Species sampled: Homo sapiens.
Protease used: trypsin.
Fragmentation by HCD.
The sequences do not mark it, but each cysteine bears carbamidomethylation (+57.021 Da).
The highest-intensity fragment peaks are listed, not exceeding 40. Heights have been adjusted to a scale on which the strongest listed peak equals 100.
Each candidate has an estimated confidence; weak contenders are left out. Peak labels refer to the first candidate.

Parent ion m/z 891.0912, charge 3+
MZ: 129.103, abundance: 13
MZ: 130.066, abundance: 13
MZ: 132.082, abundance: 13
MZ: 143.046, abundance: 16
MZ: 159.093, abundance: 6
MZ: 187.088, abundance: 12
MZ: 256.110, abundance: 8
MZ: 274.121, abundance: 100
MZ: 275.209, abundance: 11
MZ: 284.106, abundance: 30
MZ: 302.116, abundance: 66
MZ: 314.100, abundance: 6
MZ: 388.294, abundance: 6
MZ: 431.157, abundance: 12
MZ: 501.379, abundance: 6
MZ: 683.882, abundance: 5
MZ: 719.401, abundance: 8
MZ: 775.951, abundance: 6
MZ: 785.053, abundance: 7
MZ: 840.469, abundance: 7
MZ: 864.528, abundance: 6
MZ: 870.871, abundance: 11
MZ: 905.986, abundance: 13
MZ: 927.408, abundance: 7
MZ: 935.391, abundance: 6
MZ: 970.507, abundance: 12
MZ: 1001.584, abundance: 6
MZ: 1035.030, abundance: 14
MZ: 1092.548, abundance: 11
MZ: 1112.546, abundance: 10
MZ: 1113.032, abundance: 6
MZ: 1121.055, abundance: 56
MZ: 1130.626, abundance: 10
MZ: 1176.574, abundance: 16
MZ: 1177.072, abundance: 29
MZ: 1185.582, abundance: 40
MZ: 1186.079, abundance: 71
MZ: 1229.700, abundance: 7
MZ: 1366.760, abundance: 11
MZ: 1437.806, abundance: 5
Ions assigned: y2+ +KK (275.209); y3+ +L (388.294); y4+ +L (501.379); y7+ +YAE (864.528); y8+ +H (1001.584); y9+ +E (1130.626); y10+ +V (1229.700); y11+ +H (1366.760); y11++ (683.882); y12+ +A (1437.806); y12++ (719.401); y13++ +L (775.951); y14++ +E (840.469); y15++ +M (905.986); y16++ +E (970.507); y17++ +E (1035.030); y18++ +D (1092.548); y19++ +G (1121.055); y20++ +E (1185.582); b2+ +DW (302.116); b3+ +E (431.157); y1-H2O+ (129.103); y19-NH3++ (1112.546); y20-H2O++ (1176.574); y20-NH3++ (1177.072); b2-H2O+ (284.106); a2+ (274.121); imm. W (159.093); y20++ isotope (1186.079)
Hits:
* DWEGDEEMELAHVEHYAELLKK	99%
Formula: C118H175N29O40S; Theoretical neutral mass: 2670.2272 Da; Share of listed intensity explained: 85%; Neutral mass: 2670.252 Da; Order taken from the database: D1-W2, Y16-E18